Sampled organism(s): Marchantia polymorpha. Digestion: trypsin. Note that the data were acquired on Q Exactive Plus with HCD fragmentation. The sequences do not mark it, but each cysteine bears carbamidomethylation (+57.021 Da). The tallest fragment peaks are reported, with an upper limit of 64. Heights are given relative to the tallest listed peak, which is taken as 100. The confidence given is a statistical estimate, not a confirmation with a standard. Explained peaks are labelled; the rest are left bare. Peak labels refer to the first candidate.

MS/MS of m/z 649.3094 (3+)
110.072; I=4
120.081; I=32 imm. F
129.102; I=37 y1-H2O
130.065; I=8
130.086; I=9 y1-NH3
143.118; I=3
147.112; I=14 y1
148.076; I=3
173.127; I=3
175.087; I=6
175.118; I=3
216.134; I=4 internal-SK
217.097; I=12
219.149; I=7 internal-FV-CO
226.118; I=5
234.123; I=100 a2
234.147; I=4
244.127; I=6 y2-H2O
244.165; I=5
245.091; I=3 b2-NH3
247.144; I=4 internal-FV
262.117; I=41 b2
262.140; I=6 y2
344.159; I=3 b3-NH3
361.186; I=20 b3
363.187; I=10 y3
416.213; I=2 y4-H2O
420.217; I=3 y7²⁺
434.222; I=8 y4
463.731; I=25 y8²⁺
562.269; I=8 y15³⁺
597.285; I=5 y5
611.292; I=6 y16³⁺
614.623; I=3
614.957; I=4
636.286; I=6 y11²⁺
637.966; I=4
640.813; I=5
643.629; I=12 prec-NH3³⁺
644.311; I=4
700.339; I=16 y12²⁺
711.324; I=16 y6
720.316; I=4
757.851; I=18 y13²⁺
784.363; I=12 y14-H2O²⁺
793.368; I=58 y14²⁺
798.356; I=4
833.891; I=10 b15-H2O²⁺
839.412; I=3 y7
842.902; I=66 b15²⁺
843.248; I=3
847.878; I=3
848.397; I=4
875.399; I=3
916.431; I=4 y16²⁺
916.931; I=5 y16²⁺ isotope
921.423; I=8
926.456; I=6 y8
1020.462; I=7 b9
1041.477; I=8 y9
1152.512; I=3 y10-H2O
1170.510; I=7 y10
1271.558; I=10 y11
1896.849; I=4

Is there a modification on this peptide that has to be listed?
No modifications to list.

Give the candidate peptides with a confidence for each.
* NFVADKTEDSKNYATDK - 0.99